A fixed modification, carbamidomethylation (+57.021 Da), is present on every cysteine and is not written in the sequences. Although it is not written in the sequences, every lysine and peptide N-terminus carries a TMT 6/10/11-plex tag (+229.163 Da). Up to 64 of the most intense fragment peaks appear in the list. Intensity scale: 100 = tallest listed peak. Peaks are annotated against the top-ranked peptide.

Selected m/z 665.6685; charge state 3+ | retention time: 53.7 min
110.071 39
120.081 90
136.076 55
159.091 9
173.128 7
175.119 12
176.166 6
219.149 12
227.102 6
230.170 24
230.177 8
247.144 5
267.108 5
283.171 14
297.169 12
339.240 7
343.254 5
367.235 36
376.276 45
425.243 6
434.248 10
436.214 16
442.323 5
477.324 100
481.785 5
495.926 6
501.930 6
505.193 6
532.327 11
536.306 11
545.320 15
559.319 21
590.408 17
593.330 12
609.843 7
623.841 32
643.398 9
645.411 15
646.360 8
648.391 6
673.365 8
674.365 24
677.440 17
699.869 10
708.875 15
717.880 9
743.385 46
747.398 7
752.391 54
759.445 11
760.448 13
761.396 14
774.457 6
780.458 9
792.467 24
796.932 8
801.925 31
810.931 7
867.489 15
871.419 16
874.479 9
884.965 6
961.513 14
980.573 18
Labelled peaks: y1 175.119, y4 532.327, y5 645.411, y6 760.448, y7 874.479, y8 961.513, b1 367.235, b3 593.330, b3^2 297.169, b5 871.419, b5^2 436.214, a1 339.240, internal PEYD 505.193, imm H 110.071, imm Y 136.076, cleaved tag 230.170
Peptide candidates: {"HPEYDYSNDLMLLR": 0.99}
PTMs: only the fixed ones
Elemental formula: C86[13C]4H136N21[15N]O27S
Monoisotopic mass: 1993.9771 Da
Precursor error: +3.3 ppm
Matched intensity: 27%
Bonds covered: 9 of 13
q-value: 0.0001
Precursor neutral mass: 1993.984 Da
Order not shown by the fragments: P2-E3, Y4-D5, M11-L13

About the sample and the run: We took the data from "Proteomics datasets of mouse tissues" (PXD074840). The biological source of the sample is Mus musculus. Digest: trypsin. Spectra were acquired by HCD fragmentation; the instrument was Orbitrap Exploris 240.